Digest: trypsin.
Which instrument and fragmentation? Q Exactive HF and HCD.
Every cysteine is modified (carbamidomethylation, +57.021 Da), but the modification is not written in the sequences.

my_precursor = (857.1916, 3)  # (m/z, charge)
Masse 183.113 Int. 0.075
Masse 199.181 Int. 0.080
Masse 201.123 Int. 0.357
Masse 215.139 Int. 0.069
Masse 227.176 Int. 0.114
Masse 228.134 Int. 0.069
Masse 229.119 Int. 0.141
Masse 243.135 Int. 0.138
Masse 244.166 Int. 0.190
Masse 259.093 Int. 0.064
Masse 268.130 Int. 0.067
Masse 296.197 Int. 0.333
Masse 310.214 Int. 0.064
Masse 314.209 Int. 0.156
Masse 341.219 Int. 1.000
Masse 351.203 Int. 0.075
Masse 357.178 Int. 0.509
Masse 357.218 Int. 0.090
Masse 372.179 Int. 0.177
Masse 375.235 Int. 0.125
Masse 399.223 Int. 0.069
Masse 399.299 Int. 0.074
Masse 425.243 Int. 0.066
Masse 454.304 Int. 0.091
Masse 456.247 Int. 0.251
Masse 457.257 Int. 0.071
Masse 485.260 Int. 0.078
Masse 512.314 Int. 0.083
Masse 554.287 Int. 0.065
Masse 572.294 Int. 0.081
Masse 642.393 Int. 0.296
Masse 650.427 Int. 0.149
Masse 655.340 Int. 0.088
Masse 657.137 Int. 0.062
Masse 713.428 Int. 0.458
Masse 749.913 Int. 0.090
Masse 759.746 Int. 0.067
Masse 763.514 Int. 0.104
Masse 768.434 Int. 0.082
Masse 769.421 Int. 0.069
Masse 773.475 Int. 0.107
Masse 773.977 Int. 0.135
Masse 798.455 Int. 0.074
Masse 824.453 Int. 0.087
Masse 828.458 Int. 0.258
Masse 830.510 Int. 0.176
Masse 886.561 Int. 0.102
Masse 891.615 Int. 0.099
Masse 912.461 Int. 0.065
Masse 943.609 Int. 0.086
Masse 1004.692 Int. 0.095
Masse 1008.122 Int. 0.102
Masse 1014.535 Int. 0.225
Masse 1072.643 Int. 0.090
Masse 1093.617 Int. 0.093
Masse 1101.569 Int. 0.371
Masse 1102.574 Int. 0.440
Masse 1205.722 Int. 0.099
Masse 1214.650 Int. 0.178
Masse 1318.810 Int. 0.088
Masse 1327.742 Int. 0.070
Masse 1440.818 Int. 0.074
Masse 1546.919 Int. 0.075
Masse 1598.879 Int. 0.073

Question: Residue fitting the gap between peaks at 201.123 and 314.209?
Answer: The gap equals 113.086 and corresponds to leucine or isoleucine (L/I), which has a residue mass of 113.084.

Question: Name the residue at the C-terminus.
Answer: It is lysine (K).

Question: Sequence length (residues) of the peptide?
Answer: Peptide length = 23 residues.

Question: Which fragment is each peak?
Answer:
ion	m/z
b2-H2O	183.113
b2	201.123
y2	244.166
b3-H2O	296.197
internal-LPV	310.214
b3	314.209
y3	341.219
internal-LEE	372.179
y4	454.304
internal-LLEE	485.260
y6	650.427
y7	763.514
y14++	773.475
y14++ M+1	773.977
y16++	886.561
y8	891.615
y9	1004.692

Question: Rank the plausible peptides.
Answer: LSLLEELILADNQLLKLPVLPPK (prob. 0.99)

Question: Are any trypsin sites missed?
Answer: It contains 1, located after K16.

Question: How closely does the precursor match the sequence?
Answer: Theory gives m/z 857.1908; the error is then +0.9 ppm.

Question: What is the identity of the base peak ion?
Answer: m/z 341.219 is due to y3, that is, the last 3 residues (PPK), charge 1+.